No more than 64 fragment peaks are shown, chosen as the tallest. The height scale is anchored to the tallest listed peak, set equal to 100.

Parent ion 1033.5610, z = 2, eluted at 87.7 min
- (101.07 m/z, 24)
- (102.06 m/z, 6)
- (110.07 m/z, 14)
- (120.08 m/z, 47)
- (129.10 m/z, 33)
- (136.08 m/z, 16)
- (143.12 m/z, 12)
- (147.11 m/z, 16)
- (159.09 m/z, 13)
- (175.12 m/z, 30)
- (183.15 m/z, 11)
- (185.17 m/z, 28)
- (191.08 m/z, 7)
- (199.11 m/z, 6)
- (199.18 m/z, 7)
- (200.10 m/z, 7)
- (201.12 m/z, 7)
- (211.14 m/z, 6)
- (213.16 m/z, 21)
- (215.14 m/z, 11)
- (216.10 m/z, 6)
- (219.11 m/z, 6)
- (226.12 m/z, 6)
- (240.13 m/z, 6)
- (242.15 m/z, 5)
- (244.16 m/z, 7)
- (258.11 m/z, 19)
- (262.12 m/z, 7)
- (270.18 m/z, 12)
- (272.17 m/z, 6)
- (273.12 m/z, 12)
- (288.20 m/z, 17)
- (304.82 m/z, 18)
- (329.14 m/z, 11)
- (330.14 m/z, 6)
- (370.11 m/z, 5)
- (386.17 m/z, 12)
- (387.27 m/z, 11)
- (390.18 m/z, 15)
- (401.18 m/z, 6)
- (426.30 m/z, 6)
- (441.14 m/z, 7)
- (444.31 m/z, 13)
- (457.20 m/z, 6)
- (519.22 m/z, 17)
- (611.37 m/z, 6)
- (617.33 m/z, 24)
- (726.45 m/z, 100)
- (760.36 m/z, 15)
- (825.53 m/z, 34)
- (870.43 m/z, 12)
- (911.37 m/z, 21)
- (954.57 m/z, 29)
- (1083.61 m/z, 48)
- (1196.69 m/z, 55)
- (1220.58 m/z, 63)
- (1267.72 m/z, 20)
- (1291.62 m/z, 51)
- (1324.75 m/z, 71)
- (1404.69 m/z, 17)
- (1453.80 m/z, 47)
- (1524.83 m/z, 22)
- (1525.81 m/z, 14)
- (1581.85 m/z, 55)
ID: IVGSQGAEGALEEVPLEVLR (confidence 0.99)
Elemental formula: C90H152N24O31
Monoisotopic mass: 2065.1055 Da
Mass error: +0.9 ppm
Explained intensity: 57%
Cleavages seen: 15 of 19
Species: Homo sapiens
Neutral mass: 2065.107 Da
Residues the ladder does not order: I1-V2, S4-Q5, P15-E17
Identified fragments: 175.12 -> y(1), 288.20 -> y(2), 387.27 -> y(3), 726.45 -> y(6), 825.53 -> y(7), 954.57 -> y(8), 1083.61 -> y(9), 1196.69 -> y(10), 1267.72 -> y(11), 1324.75 -> y(12), 1453.80 -> y(13), 1524.83 -> y(14), 1581.85 -> y(15), 213.16 -> b(2), 270.18 -> b(3), 870.43 -> b(10), 185.17 -> a(2), 183.15 -> internal PL-CO, 211.14 -> internal PL, 216.10 -> internal SQ, 242.15 -> internal GAL, 258.11 -> internal GAE, 273.12 -> internal GSQ, 329.14 -> internal AEGA, 330.14 -> internal GSQG, 386.17 -> internal QGAE, 101.07 -> Imm-Q, 102.06 -> Imm-E

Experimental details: Species of origin: Homo sapiens. Experimental condition: material: liver tissue; method: LC-MS/MS, Q Exactive HF. The data were collected using HCD fragmentation.